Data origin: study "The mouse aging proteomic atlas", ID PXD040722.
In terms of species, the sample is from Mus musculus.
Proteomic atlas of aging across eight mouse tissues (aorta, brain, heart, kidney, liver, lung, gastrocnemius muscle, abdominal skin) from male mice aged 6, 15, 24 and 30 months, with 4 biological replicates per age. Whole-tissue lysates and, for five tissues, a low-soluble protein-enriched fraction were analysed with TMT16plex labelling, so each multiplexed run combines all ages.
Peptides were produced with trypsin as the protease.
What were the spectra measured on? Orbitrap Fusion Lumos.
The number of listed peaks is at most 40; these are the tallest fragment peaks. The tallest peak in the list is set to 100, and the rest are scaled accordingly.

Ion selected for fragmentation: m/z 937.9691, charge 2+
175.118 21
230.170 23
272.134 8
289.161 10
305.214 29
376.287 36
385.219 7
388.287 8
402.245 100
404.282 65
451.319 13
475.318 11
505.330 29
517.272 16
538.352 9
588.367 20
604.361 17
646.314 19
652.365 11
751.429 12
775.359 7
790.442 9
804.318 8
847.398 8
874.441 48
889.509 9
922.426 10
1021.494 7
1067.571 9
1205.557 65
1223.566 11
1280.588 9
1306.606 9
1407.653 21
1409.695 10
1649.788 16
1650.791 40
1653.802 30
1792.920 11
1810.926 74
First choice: (tmtpro)-VTM(ox)W(ox)VFEEDIGGR - 90%
Mods: a TMTpro tag on the N-terminus, oxidation on M3 and oxidation on W4
Molecular formula: C77[13C]7H128N18[15N]2O26S
Precursor mass error: +1.7 ppm
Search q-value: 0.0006
From protein: Glycerol-3-phosphate dehydrogenase [NAD(+)], cytoplasmic (Gpd1, P13707)
Protein positions: 36-48
Taxon: Mus musculus
Measured neutral mass: 1873.924 Da
Residues whose order the peaks leave open: none
Fragment assignments: 175.12 [y1] | 272.13 [y3-NH3] | 289.16 [y3] | 305.21 [tag ion] | 376.29 [a1] | 385.22 [y4-NH3] | 402.25 [y4] | 404.28 [b1] | 505.33 [b2] | 517.27 [y5] | 588.37 [b3-CH4SO] | 646.31 [y6] | 652.37 [b3] | 775.36 [y7] | 790.44 [b4-CH4SO] | 889.51 [b5-CH4SO] | 922.43 [y8] | 1021.49 [y9] | 1205.56 [y10-H2O] | 1223.57 [y10] | 1306.61 [y11-CH4SO] | 1407.65 [y12-CH4SO] | 1409.70 [b9-CH4SO]